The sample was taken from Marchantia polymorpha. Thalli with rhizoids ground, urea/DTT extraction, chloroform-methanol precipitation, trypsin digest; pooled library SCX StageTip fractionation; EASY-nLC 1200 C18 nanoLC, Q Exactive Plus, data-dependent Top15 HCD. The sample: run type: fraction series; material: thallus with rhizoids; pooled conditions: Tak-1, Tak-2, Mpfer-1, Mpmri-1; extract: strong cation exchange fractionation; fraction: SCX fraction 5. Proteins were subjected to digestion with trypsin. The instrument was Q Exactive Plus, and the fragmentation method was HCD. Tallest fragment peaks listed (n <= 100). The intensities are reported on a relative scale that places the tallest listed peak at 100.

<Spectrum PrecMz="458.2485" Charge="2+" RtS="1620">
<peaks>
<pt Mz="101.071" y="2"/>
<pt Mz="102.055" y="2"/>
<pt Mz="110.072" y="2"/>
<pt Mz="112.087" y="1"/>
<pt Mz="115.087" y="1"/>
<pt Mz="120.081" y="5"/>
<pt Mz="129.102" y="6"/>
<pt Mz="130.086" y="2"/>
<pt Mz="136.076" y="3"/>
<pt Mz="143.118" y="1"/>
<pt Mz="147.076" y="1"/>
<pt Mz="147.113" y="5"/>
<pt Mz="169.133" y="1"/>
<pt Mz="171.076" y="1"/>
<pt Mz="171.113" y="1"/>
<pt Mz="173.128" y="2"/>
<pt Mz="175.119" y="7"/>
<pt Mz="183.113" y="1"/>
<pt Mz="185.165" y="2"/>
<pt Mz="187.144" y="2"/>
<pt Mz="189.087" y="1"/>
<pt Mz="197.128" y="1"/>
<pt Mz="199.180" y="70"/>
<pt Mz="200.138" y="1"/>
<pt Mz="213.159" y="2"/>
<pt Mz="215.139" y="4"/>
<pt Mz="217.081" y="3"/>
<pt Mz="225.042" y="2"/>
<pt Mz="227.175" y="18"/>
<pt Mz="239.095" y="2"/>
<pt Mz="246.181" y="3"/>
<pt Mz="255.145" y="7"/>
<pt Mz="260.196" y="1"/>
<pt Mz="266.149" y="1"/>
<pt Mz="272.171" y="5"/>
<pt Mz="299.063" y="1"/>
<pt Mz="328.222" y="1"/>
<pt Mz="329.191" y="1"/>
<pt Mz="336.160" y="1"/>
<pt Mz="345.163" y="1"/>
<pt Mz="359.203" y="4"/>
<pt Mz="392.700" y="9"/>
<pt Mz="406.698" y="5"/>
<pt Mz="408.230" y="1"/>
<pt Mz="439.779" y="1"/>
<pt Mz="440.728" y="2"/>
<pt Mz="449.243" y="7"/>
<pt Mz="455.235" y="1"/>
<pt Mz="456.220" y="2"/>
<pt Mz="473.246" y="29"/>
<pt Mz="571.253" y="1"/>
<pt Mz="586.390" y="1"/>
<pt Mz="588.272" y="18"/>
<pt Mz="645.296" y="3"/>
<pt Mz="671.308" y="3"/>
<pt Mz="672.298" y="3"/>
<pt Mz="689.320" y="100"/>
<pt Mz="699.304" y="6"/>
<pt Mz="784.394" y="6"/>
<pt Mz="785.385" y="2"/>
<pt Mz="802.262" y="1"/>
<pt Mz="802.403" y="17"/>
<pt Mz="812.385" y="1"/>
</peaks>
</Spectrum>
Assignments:
| m/z | ion |
|---|---|
| 112.087 | R-NH3 immonium |
| 175.119 | y1 |
| 187.144 | internal-LT-CO |
| 189.087 | internal-TD-CO |
| 197.128 | internal-LT-H2O |
| 199.180 | a2 |
| 215.139 | internal-LT |
| 217.081 | internal-TD |
| 227.175 | b2 |
| 255.145 | y2-NH3 |
| 272.171 | y2 |
| 328.222 | b3 |
| 336.160 | y6-H2O^2 |
| 345.163 | y6^2 |
| 359.203 | y3 |
| 392.700 | y7-H2O^2 |
| 449.243 | prec-H2O^2 |
| 455.235 | y4-H2O |
| 456.220 | y4-NH3 |
| 473.246 | y4 |
| 588.272 | y5 |
| 671.308 | y6-H2O |
| 672.298 | y6-NH3 |
| 689.320 | y6 |
| 784.394 | y7-H2O |
| 802.403 | y7 |
Putative peptide: LLTDNSPR (0.99)
Modifications: none | Error: +0.3 ppm | Explained intensity: 81% | Bonds covered: 7 of 7 | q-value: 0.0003 | Protein match: Protein kinase domain-containing protein (AXG93_4905s1280, A0A176VHJ8) | Location: 553-560 | Measured neutral mass: 914.482 Da | Residues the ladder does not order: none